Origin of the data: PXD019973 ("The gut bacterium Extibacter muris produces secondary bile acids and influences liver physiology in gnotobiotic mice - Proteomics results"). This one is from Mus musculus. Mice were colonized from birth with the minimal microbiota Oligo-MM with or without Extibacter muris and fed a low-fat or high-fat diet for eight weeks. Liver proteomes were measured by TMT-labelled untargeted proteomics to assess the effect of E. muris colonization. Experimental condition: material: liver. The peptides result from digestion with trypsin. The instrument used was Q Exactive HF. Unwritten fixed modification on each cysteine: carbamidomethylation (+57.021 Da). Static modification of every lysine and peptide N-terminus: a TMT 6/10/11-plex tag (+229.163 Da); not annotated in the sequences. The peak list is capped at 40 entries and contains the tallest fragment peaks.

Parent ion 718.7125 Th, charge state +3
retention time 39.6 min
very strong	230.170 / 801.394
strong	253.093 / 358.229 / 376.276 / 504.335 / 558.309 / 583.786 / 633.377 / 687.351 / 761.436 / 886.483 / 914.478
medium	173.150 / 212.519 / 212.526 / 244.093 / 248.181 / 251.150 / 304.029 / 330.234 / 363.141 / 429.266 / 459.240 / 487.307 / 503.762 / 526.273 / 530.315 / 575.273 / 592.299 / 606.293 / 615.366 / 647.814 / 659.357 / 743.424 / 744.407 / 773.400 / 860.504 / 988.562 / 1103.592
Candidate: QAEENLHDQVQEQK
Confidence: very strong
Next best: -
Calculated monoisotopic mass: 2153.1119 Da; Precursor mass error: +1.8 ppm; Explained intensity: 88%; Cleavages seen: 13 of 13; From protein: Early endosome antigen 1 (Eea1, Q8BL66); Position in protein: 593-606; Protein's organism: Mus musculus
Fragment matches:
y1: 376.276
y2: 504.335
y3: 633.377
y4: 761.436
y5: 860.504
y6: 988.562
y7: 1103.592
b1: 358.229
b2: 429.266
b3: 558.309
b4: 687.351
b5: 801.394
b6: 914.478
b7²⁺: 526.273
b8²⁺: 583.786
b9²⁺: 647.814
y2-NH3: 487.307
y3-H2O: 615.366
y4-H2O: 743.424
y4-NH3: 744.407
b8-NH3²⁺: 575.273
a1: 330.234
a3: 530.315
a4: 659.357
a5: 773.400
a6: 886.483
int(EN): 244.093
int(LH): 251.150
int(HD): 253.093
cleaved tag: 230.170